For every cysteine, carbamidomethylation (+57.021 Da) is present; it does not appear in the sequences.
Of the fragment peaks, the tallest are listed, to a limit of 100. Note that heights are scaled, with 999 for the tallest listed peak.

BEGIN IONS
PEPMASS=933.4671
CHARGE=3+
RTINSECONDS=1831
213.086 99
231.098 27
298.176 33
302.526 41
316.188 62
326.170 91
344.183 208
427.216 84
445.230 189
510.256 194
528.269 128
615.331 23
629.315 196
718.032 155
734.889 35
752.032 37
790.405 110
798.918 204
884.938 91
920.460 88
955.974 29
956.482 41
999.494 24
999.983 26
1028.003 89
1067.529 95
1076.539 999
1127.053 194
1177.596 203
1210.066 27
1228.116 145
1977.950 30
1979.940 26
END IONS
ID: (ac)-STLTTTPGSAAGDQPAAPAAAPAHRPADR
Confidence: 90%
PTMs: acetylation on the N-terminus | Molecular formula: C117H188N38O42 | Monoisotopic mass: 2797.3743 Da | Precursor mass error: +1.8 ppm | Explained intensity: 86% | Cleavages seen: 13 of 28 | Protein match: Carbamoyl phosphate synthase small chain (carA, Q0RF80) | Observed mass: 2797.379 Da | Order not shown by the fragments: S1-T2, G12-D13, P15-A17, P18-R29
Explained peaks:
mz,ion
213.086,b2-H2O
231.098,b2
316.188,a3
326.170,b3-H2O
344.183,b3
427.216,b4-H2O
445.230,b4
528.269,b5-H2O
615.331,y12²⁺
629.315,b6-H2O
734.889,y15²⁺
790.405,y16-NH3²⁺
798.918,y16²⁺
884.938,y18²⁺
920.460,y19²⁺
955.974,y20²⁺
956.482,y20²⁺ M+1
999.494,y21²⁺
1028.003,y22²⁺
1067.529,y23-H2O²⁺
1076.539,y23²⁺
1127.053,y24²⁺
1177.596,y25²⁺
1228.116,y26²⁺

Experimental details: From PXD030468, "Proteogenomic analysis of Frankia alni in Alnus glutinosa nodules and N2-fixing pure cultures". The sample under study is from Frankia alni. Recorded for this sample: strain: ACN14a. The proteins underwent trypsin digestion. Spectra from Q Exactive HF.